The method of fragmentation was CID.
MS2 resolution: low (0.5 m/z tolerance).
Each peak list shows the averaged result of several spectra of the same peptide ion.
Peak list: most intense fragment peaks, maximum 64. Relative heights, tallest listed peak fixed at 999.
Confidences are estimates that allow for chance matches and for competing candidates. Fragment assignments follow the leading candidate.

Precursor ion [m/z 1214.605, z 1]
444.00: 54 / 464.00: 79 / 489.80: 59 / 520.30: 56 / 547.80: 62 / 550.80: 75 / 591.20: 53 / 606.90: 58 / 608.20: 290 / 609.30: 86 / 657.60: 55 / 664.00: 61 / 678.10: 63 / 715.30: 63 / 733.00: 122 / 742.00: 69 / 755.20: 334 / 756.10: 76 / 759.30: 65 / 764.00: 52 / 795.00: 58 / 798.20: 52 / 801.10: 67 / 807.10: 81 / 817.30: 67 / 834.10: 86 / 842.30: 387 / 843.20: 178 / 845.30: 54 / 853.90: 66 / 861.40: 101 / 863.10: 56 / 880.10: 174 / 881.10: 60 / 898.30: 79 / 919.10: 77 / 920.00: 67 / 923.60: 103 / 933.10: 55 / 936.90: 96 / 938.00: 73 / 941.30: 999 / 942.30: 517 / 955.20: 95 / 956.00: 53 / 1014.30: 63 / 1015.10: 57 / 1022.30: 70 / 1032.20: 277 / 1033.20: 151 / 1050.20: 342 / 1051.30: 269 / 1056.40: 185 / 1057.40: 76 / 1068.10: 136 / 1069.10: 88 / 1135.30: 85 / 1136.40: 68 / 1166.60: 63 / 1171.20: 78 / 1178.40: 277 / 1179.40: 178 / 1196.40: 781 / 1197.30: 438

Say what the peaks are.
608.20 is y6+, 755.20 is y7+ +F, 842.30 is y8+ +S, 941.30 is y9+ +V, 1056.40 is y10+ +D, 955.20 is b10+, 733.00 is b8-H2O+, 880.10 is b9-H2O+, 1050.20 is b11-H2O+, 1196.40 is parent-H2O+, 609.30 is y6+ M+1, 756.10 is y7+ M+1, 843.20 is y8+ M+1, 881.10 is b9-H2O+ M+1, 942.30 is y9+ M+1, 1051.30 is b11-H2O+ M+1, 1057.40 is y10+ M+1

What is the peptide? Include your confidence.
GTDVSFGSFGLK (99%)

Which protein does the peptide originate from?
Large ribosomal subunit protein uL16 (rplP, P0ADY7), residues 23 to 34.